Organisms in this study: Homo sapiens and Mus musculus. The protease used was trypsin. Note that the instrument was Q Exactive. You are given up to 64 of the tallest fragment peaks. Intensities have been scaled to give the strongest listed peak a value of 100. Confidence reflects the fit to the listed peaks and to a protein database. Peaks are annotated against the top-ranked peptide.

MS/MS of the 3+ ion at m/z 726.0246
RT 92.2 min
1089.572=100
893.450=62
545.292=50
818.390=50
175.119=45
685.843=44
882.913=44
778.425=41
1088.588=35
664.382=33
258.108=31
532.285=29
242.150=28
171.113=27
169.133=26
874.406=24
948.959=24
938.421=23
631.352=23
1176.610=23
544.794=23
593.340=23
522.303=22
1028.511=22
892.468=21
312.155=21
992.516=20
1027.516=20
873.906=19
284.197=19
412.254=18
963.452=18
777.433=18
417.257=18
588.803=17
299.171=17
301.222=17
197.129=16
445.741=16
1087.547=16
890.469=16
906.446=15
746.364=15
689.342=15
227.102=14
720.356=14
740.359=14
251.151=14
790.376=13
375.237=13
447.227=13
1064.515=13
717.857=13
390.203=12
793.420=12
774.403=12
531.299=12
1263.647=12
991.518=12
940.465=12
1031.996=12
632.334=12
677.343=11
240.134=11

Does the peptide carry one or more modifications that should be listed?
Yes, it carries deamidation on N17.

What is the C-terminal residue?
It is arginine (R).

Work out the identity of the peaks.
169.13 int PV-CO
171.11 b2
175.12 y1
197.13 int PV
242.15 int LQ
258.11 int QE
284.20 b3
299.17 int GLQ
312.16 int PVD
412.25 b4
417.26 y3
447.23 y7++
532.29 y4
545.29 y9++
588.80 y10++
631.35 y5
689.34 y12++
720.36 precursor-NH3+++
746.36 y13++
778.43 y6
818.39 y15++
873.91 y16-H2O++
874.41 y16-NH3++
882.91 y16++
893.45 y7
938.42 y17-NH3++
992.52 y8
1032.00 y19++
1089.57 y9
1176.61 y10
1263.65 y11

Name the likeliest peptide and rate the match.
{"LGLQEGSNNSSPVDFVN[Deamidated]NKR": "95%"}

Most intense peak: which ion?
What appears at m/z 1089.572 is y9, namely the last 9 residues (PVDFVNNKR), charge 1+.

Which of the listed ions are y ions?
y1, y3, y4, y5, y6, y7, y8, y9, y10, y11, y12, y13, y15, y16 and y19.